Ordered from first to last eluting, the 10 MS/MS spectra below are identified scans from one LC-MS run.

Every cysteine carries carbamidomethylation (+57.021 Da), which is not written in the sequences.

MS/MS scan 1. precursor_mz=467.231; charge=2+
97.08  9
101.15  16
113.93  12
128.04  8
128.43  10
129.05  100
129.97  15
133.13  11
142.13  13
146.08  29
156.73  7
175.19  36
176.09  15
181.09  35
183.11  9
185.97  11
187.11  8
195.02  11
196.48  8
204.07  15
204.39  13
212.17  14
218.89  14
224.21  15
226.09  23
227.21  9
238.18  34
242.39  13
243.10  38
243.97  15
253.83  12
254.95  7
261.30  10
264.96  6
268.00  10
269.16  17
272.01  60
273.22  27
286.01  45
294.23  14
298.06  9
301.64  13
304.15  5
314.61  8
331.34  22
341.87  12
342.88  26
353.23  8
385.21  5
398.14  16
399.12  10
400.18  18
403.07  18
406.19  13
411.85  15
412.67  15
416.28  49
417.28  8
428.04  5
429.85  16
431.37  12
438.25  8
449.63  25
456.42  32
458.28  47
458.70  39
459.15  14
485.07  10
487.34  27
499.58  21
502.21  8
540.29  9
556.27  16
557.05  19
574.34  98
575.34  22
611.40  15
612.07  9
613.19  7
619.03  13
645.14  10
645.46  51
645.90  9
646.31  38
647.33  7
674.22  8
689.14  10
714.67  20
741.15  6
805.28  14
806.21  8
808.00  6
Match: QCASAIQR
Estimated probability: 99%
Marked peaks: 101.15 = a1, 175.19 = y1, 272.01 = b2-NH3, 416.28 = y3, 417.28 = y3 M+1, 458.28 = precursor-H2O^2, 487.34 = y4, 574.34 = y5, 575.34 = y5 M+1, 645.46 = y6

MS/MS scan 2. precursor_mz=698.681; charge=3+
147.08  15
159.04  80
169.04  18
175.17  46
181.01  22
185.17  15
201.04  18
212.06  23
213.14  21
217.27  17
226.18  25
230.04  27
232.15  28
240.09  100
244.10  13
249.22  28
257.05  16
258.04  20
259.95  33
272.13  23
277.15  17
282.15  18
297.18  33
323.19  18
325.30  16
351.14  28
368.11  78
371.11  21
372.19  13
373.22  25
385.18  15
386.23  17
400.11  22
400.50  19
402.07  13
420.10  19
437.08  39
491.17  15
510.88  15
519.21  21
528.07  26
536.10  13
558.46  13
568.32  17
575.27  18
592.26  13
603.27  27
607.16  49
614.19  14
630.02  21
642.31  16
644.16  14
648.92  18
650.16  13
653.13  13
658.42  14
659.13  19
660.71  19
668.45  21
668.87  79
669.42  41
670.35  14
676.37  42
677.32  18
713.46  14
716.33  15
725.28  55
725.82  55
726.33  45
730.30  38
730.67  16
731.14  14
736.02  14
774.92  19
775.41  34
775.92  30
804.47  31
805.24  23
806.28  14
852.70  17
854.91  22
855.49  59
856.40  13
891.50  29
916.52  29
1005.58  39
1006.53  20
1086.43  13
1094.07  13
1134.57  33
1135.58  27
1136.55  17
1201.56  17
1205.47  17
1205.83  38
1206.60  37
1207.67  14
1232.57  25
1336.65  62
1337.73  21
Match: EQQCVIMAENSKTSSIIR
Estimated probability: 99%
Marked peaks: 175.17 = y1, 230.04 = a2, 240.09 = b2-H2O, 258.04 = b2, 368.11 = b3-H2O, 386.23 = b3, 575.27 = y5, 603.27 = y11^2, 668.87 = y12^2, 676.37 = y6, 677.32 = y6 M+1, 725.28 = y13^2, 775.41 = y14^2, 804.47 = y7, 854.91 = y15^2, 891.50 = y8, 1005.58 = y9, 1006.53 = y9 M+1, 1134.57 = y10, 1135.58 = y10 M+1, 1336.65 = y12, 1337.73 = y12 M+1

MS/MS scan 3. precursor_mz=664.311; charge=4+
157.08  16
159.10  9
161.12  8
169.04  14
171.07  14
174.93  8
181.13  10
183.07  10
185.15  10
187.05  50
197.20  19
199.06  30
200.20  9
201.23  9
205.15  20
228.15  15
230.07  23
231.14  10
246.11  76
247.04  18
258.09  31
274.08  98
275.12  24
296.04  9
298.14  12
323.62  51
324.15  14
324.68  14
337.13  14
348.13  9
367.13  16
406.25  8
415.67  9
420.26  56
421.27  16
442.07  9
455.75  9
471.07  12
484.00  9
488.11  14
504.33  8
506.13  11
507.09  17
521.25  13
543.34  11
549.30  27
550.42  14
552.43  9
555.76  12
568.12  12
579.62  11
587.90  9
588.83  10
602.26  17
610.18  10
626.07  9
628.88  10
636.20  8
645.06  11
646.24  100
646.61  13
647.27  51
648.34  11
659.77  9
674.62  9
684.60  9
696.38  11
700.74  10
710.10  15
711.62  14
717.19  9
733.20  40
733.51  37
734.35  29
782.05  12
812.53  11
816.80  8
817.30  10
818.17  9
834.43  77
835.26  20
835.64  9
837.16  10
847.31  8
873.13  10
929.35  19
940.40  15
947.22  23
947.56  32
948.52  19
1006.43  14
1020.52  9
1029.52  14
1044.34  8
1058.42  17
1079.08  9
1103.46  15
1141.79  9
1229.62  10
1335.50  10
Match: SWMTPCPEEKAQYVLTSPEASSR
Estimated probability: 99%
Marked peaks: 159.10 = imm W, 246.11 = a2, 274.08 = b2, 323.62 = y6^2, 420.26 = y4, 421.27 = y4 M+1, 506.13 = b4, 549.30 = y5, 646.24 = y6, 733.20 = y7, 834.43 = y8, 835.26 = y8 M+1, 947.56 = y9, 948.52 = y9 M+1, 1029.52 = y10-NH3

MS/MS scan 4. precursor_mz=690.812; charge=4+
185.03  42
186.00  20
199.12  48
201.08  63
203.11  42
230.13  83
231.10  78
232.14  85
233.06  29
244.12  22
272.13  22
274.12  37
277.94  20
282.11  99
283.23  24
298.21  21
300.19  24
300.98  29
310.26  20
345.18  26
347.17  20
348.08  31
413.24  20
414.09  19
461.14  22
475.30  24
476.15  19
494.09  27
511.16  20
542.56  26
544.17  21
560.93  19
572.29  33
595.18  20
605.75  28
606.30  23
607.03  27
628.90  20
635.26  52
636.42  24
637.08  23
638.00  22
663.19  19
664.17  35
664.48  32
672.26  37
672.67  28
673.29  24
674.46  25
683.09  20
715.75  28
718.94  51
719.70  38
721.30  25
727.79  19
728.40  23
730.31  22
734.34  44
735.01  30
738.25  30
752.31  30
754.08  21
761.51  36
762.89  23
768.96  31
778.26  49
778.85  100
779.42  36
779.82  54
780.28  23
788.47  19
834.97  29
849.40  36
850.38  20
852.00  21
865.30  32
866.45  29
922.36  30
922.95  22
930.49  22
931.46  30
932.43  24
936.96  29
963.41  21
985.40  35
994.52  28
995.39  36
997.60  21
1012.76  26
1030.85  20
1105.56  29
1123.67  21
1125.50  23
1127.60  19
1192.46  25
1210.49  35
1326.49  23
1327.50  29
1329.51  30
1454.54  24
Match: LSVLCQDNYLTQDSEEMVCKDGR
Estimated probability: 99%
Marked peaks: 201.08 = b2, 232.14 = y2, 272.13 = a3, 282.11 = b3-H2O, 300.19 = b3, 347.17 = y3, 413.24 = b4, 475.30 = y4, 605.75 = y10^2, 635.26 = y5, 636.42 = y5 M+1, 663.19 = y11^2, 727.79 = y12^2, 730.31 = y18^3, 734.34 = y6, 778.26 = y13^2, 865.30 = y7, 930.49 = b8, 994.52 = y8, 1192.46 = y10-H2O, 1210.49 = y10

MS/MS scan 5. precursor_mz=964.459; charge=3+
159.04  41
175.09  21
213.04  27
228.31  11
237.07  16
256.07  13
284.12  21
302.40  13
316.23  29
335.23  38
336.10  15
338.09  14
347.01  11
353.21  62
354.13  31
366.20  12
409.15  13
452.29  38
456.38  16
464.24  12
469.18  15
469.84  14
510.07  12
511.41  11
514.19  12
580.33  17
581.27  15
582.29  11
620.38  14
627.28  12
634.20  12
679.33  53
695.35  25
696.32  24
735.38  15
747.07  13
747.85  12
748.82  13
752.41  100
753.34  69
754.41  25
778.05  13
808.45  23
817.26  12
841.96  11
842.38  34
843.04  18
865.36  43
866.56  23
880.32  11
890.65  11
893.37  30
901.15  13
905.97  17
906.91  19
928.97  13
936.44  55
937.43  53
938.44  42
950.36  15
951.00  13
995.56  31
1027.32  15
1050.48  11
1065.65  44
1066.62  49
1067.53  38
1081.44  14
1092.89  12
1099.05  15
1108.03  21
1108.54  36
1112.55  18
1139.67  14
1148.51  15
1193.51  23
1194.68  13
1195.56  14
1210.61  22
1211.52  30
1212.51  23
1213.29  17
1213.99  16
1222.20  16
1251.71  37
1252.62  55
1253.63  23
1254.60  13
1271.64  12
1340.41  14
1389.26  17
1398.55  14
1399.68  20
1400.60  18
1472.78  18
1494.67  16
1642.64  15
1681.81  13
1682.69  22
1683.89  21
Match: SQHVQVEEGSEPDAFWEALGGKTAYR
Estimated probability: 99%
Marked peaks: 159.04 = imm W, 175.09 = y1, 335.23 = b3-H2O, 338.09 = y2, 353.21 = b3, 409.15 = y3, 452.29 = b4, 469.18 = b8^2 or y9^2, 580.33 = b5, 620.38 = y5-H2O, 679.33 = b6, 695.35 = y6, 735.38 = y13^2 or y7-NH3, 752.41 = y7, 808.45 = b7, 865.36 = y8, 866.56 = y8 M+1, 905.97 = y16^2, 936.44 = y9, 1065.65 = y10, 1081.44 = b10, 1099.05 = b20^2, 1193.51 = b11-NH3, 1194.68 = b11-NH3 M+1, 1210.61 = b11, 1251.71 = y11, 1398.55 = y12, 1681.81 = y15

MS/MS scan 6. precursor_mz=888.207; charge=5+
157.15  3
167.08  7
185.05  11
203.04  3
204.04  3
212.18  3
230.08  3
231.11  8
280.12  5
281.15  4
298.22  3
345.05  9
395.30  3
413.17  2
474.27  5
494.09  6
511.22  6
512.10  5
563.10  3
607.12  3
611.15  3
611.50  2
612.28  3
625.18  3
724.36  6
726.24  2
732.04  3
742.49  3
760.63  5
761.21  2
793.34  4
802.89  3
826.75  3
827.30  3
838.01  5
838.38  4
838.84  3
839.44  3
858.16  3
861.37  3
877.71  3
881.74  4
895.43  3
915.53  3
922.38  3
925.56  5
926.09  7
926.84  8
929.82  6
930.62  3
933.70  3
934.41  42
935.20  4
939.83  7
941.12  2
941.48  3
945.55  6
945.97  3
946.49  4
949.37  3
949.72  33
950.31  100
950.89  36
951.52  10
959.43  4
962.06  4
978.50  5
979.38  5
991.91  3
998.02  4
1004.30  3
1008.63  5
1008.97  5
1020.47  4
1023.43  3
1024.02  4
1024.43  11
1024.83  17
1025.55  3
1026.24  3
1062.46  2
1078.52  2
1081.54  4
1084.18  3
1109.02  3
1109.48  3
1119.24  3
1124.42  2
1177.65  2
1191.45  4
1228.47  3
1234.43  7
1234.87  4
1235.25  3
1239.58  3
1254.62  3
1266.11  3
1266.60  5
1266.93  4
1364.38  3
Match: DDNPSLPPFERPEAEAMCTSFKENPTTFM[+15.9949]GHYLHEVAR
Estimated probability: 95%
Marked peaks: 203.04 = a2, 231.11 = b2, 345.05 = b3 or y3, 474.27 = y4, 611.15 = y5, 724.36 = y6, 1024.43 = y8, 1081.54 = y9, 1228.47 = y10

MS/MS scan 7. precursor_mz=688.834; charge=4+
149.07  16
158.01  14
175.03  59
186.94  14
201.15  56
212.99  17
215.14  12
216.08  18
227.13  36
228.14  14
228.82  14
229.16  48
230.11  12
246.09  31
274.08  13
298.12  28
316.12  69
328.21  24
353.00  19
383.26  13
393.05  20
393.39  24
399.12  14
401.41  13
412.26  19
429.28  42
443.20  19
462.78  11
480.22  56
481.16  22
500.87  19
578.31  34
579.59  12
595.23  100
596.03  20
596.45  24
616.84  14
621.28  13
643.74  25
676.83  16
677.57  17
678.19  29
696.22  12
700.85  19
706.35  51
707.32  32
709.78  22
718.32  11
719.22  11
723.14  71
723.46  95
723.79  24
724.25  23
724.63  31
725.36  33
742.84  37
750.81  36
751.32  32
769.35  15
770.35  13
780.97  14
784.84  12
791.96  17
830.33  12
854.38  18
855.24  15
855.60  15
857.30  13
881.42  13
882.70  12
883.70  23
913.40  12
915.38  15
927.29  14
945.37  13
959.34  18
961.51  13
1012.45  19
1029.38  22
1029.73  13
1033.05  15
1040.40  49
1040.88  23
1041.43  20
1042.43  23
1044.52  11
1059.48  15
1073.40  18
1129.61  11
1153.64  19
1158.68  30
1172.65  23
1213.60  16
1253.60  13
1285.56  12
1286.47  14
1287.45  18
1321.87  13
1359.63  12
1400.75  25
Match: IDSLLESDRQQSQVLDAMQDSFAR
Estimated probability: 99%
Marked peaks: 158.01 = y1-NH3, 175.03 = y1, 201.15 = a2, 229.16 = b2, 246.09 = y2, 298.12 = b3-H2O or y5^2, 316.12 = b3, 393.05 = y3, 429.28 = b4, 480.22 = y4, 481.16 = y4 M+1, 595.23 = y5, 596.03 = y5 M+1, 723.46 = y6, 750.81 = b13^2, 854.38 = y7, 1012.45 = b9-NH3, 1040.40 = y9, 1153.64 = y10 or y20-H2O^2, 1285.56 = b11

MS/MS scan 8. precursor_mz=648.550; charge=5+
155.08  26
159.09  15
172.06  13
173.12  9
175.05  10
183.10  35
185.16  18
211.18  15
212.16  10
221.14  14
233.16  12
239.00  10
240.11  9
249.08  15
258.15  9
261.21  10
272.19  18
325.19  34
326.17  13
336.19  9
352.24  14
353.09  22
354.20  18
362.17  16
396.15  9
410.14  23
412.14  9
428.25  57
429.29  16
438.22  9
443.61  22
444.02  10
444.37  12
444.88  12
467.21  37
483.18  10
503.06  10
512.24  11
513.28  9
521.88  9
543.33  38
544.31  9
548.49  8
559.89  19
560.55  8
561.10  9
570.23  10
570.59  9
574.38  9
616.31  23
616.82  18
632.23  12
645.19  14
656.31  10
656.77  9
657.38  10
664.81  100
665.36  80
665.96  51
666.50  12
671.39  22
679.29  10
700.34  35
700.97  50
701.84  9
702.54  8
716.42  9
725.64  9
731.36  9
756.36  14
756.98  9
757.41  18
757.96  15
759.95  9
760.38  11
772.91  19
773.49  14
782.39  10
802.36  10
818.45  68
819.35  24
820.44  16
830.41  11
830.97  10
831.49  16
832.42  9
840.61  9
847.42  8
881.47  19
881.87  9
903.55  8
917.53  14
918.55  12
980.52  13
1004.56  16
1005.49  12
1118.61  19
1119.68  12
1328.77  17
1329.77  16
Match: QAGLDTHLSGKEQLTFLAPLNSVFKDGVPR
Estimated probability: 99%
Marked peaks: 175.05 = y1, 183.10 = b2-NH3, 272.19 = y2, 352.24 = b4-H2O, 362.17 = b7^2, 428.25 = y4, 429.29 = y4 M+1, 467.21 = b5-H2O, 543.33 = y5, 544.31 = y5 M+1, 664.81 = y12^2, 671.39 = y6, 700.34 = y13^2, 756.98 = y14^2, 818.45 = y7, 819.35 = y7 M+1, 830.41 = y15^2, 881.47 = y16^2, 917.53 = y8, 980.52 = b10, 1004.56 = y9, 1005.49 = y9 M+1, 1118.61 = y10, 1119.68 = y10 M+1, 1328.77 = y12, 1329.77 = y12 M+1

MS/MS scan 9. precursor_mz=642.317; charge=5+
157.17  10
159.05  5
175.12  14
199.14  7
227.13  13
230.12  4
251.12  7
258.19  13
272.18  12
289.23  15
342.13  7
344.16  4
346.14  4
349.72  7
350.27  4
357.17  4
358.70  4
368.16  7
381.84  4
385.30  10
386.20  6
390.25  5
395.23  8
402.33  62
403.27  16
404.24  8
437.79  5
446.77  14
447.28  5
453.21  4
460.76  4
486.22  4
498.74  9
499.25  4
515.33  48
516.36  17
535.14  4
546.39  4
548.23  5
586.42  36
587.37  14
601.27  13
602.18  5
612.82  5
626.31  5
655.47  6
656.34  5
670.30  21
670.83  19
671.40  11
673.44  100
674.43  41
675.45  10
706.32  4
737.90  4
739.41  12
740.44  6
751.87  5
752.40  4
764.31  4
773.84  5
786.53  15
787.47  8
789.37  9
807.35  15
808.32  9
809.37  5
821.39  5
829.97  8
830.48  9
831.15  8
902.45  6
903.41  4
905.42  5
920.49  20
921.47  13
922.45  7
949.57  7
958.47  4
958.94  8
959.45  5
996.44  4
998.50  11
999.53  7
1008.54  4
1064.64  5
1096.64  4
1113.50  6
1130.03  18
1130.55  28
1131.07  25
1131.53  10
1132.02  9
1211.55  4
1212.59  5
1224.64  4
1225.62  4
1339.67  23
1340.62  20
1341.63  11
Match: VGTKCCTLPEDQRLPCVEDYLSAILNR
Estimated probability: 99%
Marked peaks: 157.17 = b2, 175.12 = y1, 230.12 = a3, 258.19 = b3, 272.18 = y2-NH3, 289.23 = y2, 385.30 = y3-NH3, 402.33 = y3, 403.27 = y3 M+1, 460.76 = b8^2, 515.33 = y4, 516.36 = y4 M+1, 546.39 = b5, 586.42 = y5, 587.37 = y5 M+1, 655.47 = y6-H2O, 673.44 = y6, 674.43 = y6 M+1, 706.32 = b6, 786.53 = y7, 787.47 = y7 M+1, 789.37 = b7-H2O, 807.35 = b7, 808.32 = b7 M+1, 829.97 = b14^2, 902.45 = b8-H2O, 920.49 = b8, 921.47 = b8 M+1, 949.57 = y8, 958.94 = b16^2, 1064.64 = y9, 1130.03 = b19^2, 1211.55 = b20^2

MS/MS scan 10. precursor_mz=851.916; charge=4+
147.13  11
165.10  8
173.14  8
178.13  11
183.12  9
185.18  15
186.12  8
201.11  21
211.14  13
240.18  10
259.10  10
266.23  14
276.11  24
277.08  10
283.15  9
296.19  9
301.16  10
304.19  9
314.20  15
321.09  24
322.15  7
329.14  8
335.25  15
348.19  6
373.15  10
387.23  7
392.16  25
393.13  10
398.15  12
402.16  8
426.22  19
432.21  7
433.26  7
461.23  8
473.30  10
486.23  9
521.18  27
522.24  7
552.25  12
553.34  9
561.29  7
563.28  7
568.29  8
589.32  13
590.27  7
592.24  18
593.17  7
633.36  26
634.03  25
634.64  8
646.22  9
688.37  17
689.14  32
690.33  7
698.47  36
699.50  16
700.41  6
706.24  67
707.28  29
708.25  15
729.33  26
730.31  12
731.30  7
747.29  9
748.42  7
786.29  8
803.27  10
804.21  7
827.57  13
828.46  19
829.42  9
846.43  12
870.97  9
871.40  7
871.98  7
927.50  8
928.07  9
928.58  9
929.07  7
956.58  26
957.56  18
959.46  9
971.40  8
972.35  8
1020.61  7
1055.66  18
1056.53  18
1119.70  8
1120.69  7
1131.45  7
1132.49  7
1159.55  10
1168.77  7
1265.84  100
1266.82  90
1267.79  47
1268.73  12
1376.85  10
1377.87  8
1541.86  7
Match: CCAEANPPACYGTVLAEFQPLVEEPKNLVK
Estimated probability: 99%
Marked peaks: 147.13 = y1, 321.09 = b2, 392.16 = b3, 473.30 = y4, 521.18 = b4, 522.24 = b4 M+1, 592.24 = b5, 593.17 = b5 M+1, 633.36 = y11^2, 689.14 = b6-NH3, 690.33 = b6-NH3 M+1, 698.47 = y6, 699.50 = y6 M+1, 706.24 = b6, 707.28 = b6 M+1, 786.29 = b7-NH3, 803.27 = b7, 804.21 = b7 M+1, 827.57 = y7, 870.97 = y15^2, 927.50 = y16^2, 956.58 = y8, 957.56 = y8 M+1, 971.40 = b9, 1055.66 = y9, 1131.45 = b10, 1168.77 = y10, 1265.84 = y11, 1266.82 = y11 M+1, 1376.85 = y12-NH3, 1377.87 = y12-NH3 M+1

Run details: Organism of origin: Mus musculus. For digestion, trypsin was used. Fragment masses are of low resolution, good to about 0.5 m/z.